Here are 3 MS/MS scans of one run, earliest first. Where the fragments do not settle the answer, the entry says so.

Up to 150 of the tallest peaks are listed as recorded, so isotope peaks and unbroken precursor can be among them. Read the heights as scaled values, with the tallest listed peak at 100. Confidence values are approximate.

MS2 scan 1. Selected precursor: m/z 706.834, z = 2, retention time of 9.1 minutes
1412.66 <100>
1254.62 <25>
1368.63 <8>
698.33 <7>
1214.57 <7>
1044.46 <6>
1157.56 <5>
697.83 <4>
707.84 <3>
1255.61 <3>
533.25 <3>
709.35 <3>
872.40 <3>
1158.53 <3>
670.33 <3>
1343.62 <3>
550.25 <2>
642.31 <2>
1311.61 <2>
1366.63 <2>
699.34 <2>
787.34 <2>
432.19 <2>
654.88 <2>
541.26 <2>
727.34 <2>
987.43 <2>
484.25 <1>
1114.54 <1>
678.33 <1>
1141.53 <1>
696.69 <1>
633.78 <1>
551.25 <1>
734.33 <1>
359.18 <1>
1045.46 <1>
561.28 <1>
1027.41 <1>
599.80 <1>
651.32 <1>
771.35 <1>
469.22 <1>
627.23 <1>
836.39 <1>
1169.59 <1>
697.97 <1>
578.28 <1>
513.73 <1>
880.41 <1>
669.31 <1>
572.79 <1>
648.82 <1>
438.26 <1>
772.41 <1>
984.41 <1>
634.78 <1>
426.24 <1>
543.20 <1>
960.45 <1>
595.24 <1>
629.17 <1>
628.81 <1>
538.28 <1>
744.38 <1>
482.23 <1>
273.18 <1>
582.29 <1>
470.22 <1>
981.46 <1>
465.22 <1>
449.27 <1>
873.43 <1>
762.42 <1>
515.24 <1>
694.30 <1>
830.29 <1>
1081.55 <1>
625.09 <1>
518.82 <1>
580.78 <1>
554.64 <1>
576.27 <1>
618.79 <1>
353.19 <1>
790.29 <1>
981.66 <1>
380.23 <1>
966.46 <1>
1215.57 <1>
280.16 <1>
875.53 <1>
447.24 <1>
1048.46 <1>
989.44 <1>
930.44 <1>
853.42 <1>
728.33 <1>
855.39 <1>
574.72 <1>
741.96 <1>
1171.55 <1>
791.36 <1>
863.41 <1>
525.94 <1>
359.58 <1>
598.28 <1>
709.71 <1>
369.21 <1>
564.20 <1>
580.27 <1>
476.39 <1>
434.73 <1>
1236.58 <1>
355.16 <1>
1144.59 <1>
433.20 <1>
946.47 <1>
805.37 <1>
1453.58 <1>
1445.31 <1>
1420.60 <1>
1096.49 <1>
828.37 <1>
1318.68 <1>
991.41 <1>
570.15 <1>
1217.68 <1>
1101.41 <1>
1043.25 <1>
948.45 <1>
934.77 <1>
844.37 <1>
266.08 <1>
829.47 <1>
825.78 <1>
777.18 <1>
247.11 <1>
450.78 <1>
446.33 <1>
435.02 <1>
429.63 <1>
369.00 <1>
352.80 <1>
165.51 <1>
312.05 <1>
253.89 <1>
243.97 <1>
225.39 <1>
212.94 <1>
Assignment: unidentified

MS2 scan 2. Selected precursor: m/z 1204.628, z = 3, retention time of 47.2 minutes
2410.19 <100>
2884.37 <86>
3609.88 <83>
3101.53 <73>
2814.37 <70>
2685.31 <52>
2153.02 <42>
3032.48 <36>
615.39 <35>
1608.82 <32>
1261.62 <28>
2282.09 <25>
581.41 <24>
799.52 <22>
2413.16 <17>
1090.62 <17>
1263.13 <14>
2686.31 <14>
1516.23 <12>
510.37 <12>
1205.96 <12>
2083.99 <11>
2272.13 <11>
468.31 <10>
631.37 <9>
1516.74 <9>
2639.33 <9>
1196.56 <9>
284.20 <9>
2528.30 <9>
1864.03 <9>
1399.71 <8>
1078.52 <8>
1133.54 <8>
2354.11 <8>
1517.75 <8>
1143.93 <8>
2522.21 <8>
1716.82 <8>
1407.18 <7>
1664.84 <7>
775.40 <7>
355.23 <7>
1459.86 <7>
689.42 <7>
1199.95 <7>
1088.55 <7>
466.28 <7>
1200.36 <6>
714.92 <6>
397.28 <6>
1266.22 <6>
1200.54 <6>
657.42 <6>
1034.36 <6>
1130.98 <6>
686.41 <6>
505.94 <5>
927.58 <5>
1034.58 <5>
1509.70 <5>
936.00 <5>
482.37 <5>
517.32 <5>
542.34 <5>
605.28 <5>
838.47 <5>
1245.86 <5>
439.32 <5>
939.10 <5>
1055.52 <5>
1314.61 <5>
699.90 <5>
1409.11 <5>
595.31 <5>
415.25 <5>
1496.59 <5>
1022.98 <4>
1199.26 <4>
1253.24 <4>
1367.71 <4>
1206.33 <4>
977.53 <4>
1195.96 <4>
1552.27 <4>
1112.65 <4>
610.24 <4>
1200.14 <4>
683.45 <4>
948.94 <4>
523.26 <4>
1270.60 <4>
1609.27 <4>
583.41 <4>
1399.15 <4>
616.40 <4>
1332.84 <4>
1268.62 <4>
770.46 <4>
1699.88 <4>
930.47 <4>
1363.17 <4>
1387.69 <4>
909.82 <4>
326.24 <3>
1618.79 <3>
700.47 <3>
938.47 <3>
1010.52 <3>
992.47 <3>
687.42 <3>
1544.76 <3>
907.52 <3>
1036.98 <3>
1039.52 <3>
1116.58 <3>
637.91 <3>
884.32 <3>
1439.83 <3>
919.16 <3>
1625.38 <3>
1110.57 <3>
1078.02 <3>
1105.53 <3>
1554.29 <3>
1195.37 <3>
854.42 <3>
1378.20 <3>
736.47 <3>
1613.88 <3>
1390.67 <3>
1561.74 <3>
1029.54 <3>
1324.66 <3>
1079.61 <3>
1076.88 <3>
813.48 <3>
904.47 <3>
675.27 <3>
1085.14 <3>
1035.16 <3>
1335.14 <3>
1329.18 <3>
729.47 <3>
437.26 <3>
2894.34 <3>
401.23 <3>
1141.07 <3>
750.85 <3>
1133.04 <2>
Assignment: ALVLIAFAQYLQQC[Trioxidation]PFEDHVKLVNEVTEFAK (prob. 0.25); else another sequence or form (prob. 0.75)
Peak identities: 595.31 is y5, 2153.02 is y18, 1141.07 is y19(2+), 2522.21 is y21, 1261.62 is y21(2+), 2685.31 is y22, 1407.18 is y23(2+), 2884.37 is y24, 1516.23 is y25(2+), 1664.84 is y28(2+), 284.20 is b3, 397.28 is b4, 510.37 is b5, 581.41 is b6, 799.52 is b8, 927.58 is b9, 1090.62 is b10, 1459.86 is b13, 1196.56 is y20-NH3(2+), 1329.18 is b23-H2O(2+), 3101.53 is b27-NH3, 482.37 is a5, 326.24 is internal LVL, 2686.31 is y22 M+1

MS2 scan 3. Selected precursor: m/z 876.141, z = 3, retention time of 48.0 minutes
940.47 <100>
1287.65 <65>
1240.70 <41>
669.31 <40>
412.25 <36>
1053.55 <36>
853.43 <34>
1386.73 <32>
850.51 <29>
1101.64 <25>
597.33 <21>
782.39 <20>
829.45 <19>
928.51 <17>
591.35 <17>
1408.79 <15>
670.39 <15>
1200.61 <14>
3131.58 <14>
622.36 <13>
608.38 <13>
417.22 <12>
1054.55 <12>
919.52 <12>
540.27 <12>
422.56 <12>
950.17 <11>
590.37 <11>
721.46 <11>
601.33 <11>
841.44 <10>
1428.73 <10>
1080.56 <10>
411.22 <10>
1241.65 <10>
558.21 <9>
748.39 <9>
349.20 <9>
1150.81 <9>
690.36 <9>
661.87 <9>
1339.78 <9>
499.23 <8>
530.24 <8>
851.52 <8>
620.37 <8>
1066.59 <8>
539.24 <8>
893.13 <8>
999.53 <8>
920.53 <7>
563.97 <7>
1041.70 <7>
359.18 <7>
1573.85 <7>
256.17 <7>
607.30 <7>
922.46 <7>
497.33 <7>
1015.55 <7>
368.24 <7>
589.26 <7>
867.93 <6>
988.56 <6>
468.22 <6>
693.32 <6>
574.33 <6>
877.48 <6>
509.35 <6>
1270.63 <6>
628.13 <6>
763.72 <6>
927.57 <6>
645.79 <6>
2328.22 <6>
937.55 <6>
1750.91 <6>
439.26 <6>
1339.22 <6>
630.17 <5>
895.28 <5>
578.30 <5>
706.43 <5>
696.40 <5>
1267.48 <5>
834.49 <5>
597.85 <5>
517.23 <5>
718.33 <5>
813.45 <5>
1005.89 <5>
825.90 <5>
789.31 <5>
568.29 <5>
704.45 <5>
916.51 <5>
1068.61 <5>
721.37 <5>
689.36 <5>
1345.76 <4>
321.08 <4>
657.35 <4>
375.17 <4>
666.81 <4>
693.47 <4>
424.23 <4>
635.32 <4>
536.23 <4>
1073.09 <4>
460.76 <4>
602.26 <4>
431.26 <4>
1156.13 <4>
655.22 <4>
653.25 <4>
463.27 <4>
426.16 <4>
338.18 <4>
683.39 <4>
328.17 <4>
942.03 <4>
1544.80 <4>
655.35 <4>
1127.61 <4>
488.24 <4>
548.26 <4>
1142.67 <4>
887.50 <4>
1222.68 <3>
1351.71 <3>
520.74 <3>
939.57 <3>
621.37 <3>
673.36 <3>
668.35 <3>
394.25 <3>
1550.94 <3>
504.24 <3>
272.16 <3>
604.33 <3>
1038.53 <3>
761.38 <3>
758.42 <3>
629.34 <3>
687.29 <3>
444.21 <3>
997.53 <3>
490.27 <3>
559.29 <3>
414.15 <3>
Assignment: QGLLPVLESFK[Formyl]VSFLSALEEYTK (prob. 0.90)
Modified residues: formylation on K11; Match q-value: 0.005; Source protein: Apolipoprotein A-I (APOA1, P02647); Protein positions: 240-262; Residues the ladder does not order: Q1-L3, P5-V6, F10-K11, Y21-K23
Peak identities: 411.22 is y3, 540.27 is y4, 669.31 is y5, 782.39 is y6, 853.43 is y7, 940.47 is y8, 1053.55 is y9, 1200.61 is y10, 1287.65 is y11, 1386.73 is y12, 2328.22 is y20, 412.25 is b4, 608.38 is b6, 721.46 is b7, 850.51 is b8, 937.55 is b9, 1240.70 is b11, 1339.78 is b12, 670.39 is b12(2+), 1573.85 is b14, 887.50 is b16(2+), 922.46 is y8-H2O, 1270.63 is y11-NH3, 635.32 is y11-H2O(2+), 1156.13 is y20-NH3(2+), 394.25 is b4-H2O, 590.37 is b6-H2O, 591.35 is b6-NH3, 704.45 is b7-NH3, 919.52 is b9-H2O, 1066.59 is b10-H2O, 1222.68 is b11-H2O, 661.87 is b12-NH3(2+), 1408.79 is b13-H2O, 693.47 is a7, 256.17 is internal K[Formyl]V, 272.16 is internal LSA, 439.26 is internal PVLE, 490.27 is internal SFK[Formyl]V, 851.52 is b8 M+1, 1054.55 is y9 M+1

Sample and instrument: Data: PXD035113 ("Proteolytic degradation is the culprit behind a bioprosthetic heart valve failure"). The material is from Homo sapiens. The study asks which factors drive structural valve deterioration of bioprosthetic heart valves fixed with ethylene glycol diglycidyl ether (EGDE) instead of glutaraldehyde. Proteomes of EGDE-treated bioprosthetic valves explanted because of structural valve deterioration were compared with native aortic valves excised for calcific aortic valve disease. Digestion protease: trypsin. Measured on maXis.